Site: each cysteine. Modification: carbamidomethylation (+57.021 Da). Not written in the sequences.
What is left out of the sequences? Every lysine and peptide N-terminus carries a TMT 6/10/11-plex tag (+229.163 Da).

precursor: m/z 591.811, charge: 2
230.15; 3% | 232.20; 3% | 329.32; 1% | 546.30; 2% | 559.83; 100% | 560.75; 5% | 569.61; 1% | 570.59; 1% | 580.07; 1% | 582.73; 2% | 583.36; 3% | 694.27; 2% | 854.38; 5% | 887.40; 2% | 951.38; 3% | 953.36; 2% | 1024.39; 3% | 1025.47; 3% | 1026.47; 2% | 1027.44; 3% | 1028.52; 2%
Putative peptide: M(ox)NALFEGR [60%]
Measured neutral mass: 1181.607 Da
Peak annotations: 232.20 (y(2)) | 951.38 (b(6)) | 582.73 (parent-H2O++)

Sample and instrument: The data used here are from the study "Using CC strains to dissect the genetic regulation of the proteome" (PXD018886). This one is from Mus musculus. Conditions of this sample: material: liver; strain: Collaborative Cross inbred strains (mixed); mixed: 10 Collaborative Cross mice of both sexes plus pooled reference channel. Digestion protease: trypsin. Fragmentation: CID; instrument: Orbitrap Fusion Lumos. Fragment masses are of low resolution, good to about 0.5 m/z.